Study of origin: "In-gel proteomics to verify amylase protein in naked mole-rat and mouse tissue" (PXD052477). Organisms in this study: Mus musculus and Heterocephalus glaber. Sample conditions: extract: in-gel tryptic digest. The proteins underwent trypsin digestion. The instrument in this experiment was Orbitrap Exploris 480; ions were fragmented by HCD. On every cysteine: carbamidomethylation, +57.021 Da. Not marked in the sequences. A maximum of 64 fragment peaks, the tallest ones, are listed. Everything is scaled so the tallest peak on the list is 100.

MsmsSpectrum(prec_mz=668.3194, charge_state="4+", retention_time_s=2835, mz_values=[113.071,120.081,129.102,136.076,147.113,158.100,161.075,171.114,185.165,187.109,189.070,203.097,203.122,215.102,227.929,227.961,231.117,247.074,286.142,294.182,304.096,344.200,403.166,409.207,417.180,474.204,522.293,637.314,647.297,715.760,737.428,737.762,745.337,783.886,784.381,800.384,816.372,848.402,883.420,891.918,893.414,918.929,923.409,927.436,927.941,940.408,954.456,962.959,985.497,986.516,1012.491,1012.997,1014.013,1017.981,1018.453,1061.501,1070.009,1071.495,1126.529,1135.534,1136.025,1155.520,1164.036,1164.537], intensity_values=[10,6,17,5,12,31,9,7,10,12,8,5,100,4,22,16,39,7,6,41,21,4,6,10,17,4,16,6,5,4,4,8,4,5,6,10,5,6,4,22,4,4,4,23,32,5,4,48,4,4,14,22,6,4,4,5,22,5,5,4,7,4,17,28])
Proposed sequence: MVIGMDVAASEFYRDGKYDLDFK 99%
Modified residues: none
Chemical formula: C120H180N28O37S2
Precursor error: -0.8 ppm
Intensity explained: 80%
Bond coverage: 17 of 22
Source protein: Gamma-enolase (Eno2, P17183)
Position in protein: 240-262
Observed mass: 2669.248 Da
Residues whose order the peaks leave open: M1-V2, F12-D15, G16-K17
Assigned peaks: 147.113 -> y1, 294.182 -> y2, 409.207 -> y3, 522.293 -> y4, 637.314 -> y5, 800.384 -> y6, 985.497 -> y8, 783.886 -> y12++, 848.402 -> y13++, 891.918 -> y14++, 927.436 -> y15++, 962.959 -> y16++, 1012.491 -> y17++, 1070.009 -> y18++, 1135.534 -> y19++, 1164.036 -> y20++, 231.117 -> b2, 344.200 -> b3, 647.297 -> b6, 129.102 -> y1-H2O, 883.420 -> y14-NH3++, 918.929 -> y15-NH3++, 954.456 -> y16-NH3++, 1061.501 -> y18-NH3++, 1126.529 -> y19-H2O++, 1155.520 -> y20-NH3++, 203.122 -> a2, 161.075 -> internal-GM-CO, 171.114 -> internal-IG, 187.109 -> internal-DV-CO, 189.070 -> internal-GM, 215.102 -> internal-DV, 247.074 -> internal-MD, 286.142 -> internal-DVA, 304.096 -> internal-GMD, 403.166 -> internal-GMDV, 417.180 -> internal-IGMD, 120.081 -> imm. F, 136.076 -> imm. Y, 784.381 -> y12++ 13C, 927.941 -> y15++ 13C, 1012.997 -> y17++ 13C, 1164.537 -> y20++ 13C